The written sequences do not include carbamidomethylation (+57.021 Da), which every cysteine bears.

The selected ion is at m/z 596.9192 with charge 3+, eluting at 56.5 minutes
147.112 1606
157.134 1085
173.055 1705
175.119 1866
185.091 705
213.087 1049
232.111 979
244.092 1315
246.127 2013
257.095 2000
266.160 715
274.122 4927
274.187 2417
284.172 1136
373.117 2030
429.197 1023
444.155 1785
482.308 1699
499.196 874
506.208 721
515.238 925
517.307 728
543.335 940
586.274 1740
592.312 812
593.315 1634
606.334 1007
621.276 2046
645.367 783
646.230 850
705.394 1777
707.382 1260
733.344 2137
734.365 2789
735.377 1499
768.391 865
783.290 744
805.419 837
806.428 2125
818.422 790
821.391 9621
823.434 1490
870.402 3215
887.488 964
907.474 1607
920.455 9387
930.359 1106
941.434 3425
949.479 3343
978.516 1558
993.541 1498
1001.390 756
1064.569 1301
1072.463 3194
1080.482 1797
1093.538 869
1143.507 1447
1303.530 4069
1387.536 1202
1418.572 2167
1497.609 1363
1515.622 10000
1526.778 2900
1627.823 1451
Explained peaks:
y1: 147.112
a2: 246.127
y2-H2O: 266.160
b2: 274.122
y2: 284.172
internal CPD: 373.117
internal PDCA: 444.155
y4: 515.238
y5: 586.274
b5: 646.230
y6: 733.344
y7: 870.402
y8: 941.434
y10: 1143.507
y12: 1418.572
y13-H2O: 1497.609
y13: 1515.622
ID: ICPDCAMAHFAACHK (very high)
Molecular formula: C74H113N23O21S4; Precursor mass error: -0.4 ppm; Bonds covered: 10 of 14; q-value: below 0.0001; Precursor neutral mass: 1787.736 Da
Another precursor seems to contribute: LCVSLCQASR (2+, m/z 597.29): y1 175.119, y5 621.276, y7 821.391, y8 920.455, y9 1080.482

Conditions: Sample details: organism: Cuerna striata; material: spermatostyles (pooled from several males); extract: SDS-PAGE gel slice, in-gel tryptic digest; fraction: gel slice 4. Digestion of the proteins employed trypsin. Mass spectrometer: Orbitrap Fusion Lumos.